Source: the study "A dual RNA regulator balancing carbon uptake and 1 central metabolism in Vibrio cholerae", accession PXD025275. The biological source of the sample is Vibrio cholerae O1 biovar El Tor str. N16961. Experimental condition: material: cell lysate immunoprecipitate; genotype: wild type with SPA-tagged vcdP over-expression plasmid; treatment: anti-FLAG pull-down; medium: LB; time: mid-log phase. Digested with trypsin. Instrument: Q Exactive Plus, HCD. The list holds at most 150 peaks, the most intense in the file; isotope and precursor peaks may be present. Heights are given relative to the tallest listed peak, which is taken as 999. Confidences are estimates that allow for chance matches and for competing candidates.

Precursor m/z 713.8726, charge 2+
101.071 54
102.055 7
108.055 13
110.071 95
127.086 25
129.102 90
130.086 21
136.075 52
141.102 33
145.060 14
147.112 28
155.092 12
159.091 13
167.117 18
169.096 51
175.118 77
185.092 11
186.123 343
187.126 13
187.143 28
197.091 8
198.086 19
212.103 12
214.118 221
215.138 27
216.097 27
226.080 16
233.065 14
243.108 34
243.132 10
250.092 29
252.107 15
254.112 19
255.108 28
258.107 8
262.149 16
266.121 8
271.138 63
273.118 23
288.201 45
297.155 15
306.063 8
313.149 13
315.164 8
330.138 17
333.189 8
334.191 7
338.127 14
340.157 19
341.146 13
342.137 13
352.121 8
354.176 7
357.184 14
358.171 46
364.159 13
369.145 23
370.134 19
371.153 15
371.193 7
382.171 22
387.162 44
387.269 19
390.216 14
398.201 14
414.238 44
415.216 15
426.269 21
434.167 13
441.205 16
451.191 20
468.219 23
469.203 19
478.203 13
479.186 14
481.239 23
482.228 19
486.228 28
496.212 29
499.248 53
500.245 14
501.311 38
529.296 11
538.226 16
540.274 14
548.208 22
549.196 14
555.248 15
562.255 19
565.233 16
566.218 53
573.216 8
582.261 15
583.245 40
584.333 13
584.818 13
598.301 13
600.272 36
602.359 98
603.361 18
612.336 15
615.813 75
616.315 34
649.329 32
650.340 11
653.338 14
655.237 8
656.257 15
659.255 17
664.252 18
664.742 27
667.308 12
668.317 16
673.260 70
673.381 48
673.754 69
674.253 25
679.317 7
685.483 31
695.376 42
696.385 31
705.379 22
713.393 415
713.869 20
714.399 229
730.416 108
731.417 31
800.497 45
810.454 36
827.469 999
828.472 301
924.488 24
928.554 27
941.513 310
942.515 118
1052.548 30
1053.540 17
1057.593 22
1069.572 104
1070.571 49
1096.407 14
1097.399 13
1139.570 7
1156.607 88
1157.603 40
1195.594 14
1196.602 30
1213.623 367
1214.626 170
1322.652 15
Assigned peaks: 175.118 y1; 288.201 y2; 387.269 y3; 501.311 y4; 602.359 y5; 730.416 y7; 827.469 y8; 414.238 y8(2+); 941.513 y9; 1069.572 y10; 1156.607 y11; 1213.623 y12; 214.118 b2; 271.138 b3; 358.171 b4; 486.228 b5; 600.272 b6; 924.488 y9-NH3; 1052.548 y10-NH3; 1139.570 y11-NH3; 1196.602 y12-NH3; 197.091 b2-NH3; 254.112 b3-NH3; 340.157 b4-H2O; 341.146 b4-NH3; 468.219 b5-H2O; 469.203 b5-NH3; 582.261 b6-H2O; 583.245 b6-NH3; 679.317 b7-H2O; 186.123 a2; 713.869 p(2+); 145.060 GS internal; 198.086 SQ-H2O internal; 212.103 NP internal; 216.097 SQ internal; 243.108 QN internal; 255.108 GSQ-H2O internal; 273.118 GSQ internal; 297.155 TNV-H2O internal; 315.164 TNV internal; 330.138 SQN internal; 387.162 GSQN internal; 441.205 PGATN internal; 540.274 PGATNV internal; 101.071 Q immonium; 187.126 a2+i; 603.361 y5+i; 731.417 y7+i; 828.472 y8+i; 942.515 y9+i; 1070.571 y10+i; 1157.603 y11+i; 1214.626 y12+i
Candidate peptides: {"NVGSQNPGATNVLR": "99%"}
Modified residues: none | Formula: C58H99N21O21 | Theoretical neutral mass: 1425.7324 Da | Cleavages seen: 11 of 13 | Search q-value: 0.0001 | Protein: Glycerol-3-phosphate acyltransferase (plsY, Q9KUJ7) | Position in protein: 35-48 | Species: Vibrio cholerae